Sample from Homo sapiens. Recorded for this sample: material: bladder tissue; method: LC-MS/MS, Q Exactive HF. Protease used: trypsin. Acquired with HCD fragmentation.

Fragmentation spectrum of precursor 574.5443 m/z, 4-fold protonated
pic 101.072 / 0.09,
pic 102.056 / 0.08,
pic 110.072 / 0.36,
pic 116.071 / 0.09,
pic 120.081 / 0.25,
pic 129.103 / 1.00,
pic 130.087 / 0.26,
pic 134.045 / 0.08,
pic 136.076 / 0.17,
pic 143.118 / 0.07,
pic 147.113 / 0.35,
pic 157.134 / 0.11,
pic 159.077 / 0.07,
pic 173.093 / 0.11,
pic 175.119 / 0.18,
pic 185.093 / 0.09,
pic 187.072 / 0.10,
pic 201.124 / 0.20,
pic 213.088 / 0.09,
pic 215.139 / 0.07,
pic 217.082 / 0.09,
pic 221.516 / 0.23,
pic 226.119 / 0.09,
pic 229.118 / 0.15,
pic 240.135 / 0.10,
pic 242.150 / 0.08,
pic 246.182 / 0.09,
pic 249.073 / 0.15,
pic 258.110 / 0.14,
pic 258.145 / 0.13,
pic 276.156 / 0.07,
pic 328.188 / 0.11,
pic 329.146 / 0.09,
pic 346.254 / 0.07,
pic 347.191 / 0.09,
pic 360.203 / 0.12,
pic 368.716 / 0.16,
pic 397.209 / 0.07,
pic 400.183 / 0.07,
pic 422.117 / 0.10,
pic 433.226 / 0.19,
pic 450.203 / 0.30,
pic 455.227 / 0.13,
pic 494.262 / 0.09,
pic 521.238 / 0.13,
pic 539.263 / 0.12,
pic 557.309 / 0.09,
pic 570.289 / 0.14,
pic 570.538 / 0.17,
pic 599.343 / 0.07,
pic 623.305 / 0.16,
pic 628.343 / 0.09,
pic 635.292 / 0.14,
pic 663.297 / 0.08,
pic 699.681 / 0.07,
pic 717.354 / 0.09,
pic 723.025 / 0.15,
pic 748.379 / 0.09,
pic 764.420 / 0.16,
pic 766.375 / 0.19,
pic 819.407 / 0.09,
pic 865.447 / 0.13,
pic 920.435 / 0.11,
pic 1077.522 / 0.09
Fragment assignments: {"147.113": "y1", "276.156": "y2", "347.191": "y3", "494.262": "y4", "623.305": "y5", "865.447": "y7", "433.226": "y7(2+)", "1077.522": "y9", "539.263": "y9(2+)", "766.375": "y13(2+)", "723.025": "y18(3+)", "764.420": "b6", "129.103": "y1-H2O", "130.087": "y1-NH3", "258.145": "y2-H2O", "570.289": "p-NH3(4+)", "455.227": "int PDKN", "101.072": "imm(Q)", "102.056": "imm(E)", "110.072": "imm(H)", "120.081": "imm(F)", "570.538": "p-NH3(4+) isotope"}
Peptide: KALQWHPDKNPDNKEFAEK
Match probability: 99%
Runners-up: none
Modified residues: none
Calculated mass: 2294.1444 Da
Intensity explained: 49%
Bond coverage: 9 of 18
From protein: DnaJ homolog subfamily B member 2 (DNAJB2, P25686)
Position in protein: 26-44
Residues whose order the peaks leave open: A2-H6, P7-N10, P11-D12, N13-K14